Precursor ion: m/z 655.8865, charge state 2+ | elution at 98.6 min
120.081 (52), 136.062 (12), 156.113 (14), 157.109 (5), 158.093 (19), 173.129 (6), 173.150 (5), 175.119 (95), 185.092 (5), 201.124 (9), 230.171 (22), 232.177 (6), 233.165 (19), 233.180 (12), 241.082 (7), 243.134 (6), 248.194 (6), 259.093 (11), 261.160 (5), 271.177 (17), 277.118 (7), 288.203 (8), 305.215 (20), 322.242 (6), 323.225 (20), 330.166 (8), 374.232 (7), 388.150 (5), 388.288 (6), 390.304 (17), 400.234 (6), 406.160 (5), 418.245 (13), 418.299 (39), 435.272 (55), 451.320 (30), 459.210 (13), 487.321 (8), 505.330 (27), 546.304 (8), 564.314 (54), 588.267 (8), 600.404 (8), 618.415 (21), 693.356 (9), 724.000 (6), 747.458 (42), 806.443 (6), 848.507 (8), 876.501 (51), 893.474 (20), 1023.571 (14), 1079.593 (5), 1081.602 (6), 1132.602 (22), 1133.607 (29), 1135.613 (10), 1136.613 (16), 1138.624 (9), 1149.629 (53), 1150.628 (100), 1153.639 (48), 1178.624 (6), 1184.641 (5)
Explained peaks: 120.081 [immonium F]; 157.109 [y1-H2O]; 158.093 [y1-NH3]; 173.129 [int(SL-CO)]; 175.119 [y1]; 201.124 [int(SL)]; 233.165 [int(FI-CO)]; 241.082 [int(EE-H2O)]; 243.134 [int(LE)]; 259.093 [int(EE)]; 261.160 [int(FI)]; 271.177 [y2-NH3]; 277.118 [int(EF)]; 288.203 [y2]; 305.215 [cleaved tag]; 330.166 [int(SLE)]; 388.150 [int(EEF-H2O)]; 390.304 [a1]; 406.160 [int(EEF)]; 418.245 [y3-NH3]; 418.299 [b1]; 435.272 [y3]; 459.210 [int(SLEE)]; 487.321 [b2-H2O]; 505.330 [b2]; 546.304 [y4-H2O]; 564.314 [y4]; 600.404 [b3-H2O]; 618.415 [b3]; 693.356 [y5]; 747.458 [b4]; 806.443 [y6]; 848.507 [a5]; 876.501 [b5]; 893.474 [y7]; 1023.571 [b6]
Best match: (tmtpro)-LSLEEFIR
Posterior probability: 99%
Molecular formula: C54[13C]7H100N12[15N]2O17
Mass error: +1.4 ppm
Intensity explained: 60%
Cleavages seen: 7 of 7
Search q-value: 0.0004
Precursor neutral mass: 1309.758 Da
Order not shown by the fragments: none

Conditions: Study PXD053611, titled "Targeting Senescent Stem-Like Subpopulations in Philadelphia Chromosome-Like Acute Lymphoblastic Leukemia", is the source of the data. Source species: Mus musculus. The sample: run type: fraction series; material: leukemia cells from xenograft; health: CRLF2-rearranged Ph-like B-cell acute lymphoblastic leukemia; treatment: ruxolitinib in vivo; extract: TiO2 phosphopeptide enrichment; mixed channels: ruxolitinib 0, 3, 7, 28, 56 days in two xenograft models; fraction: 11. Proteins were digested with trypsin. Measured on Q Exactive HF (HCD).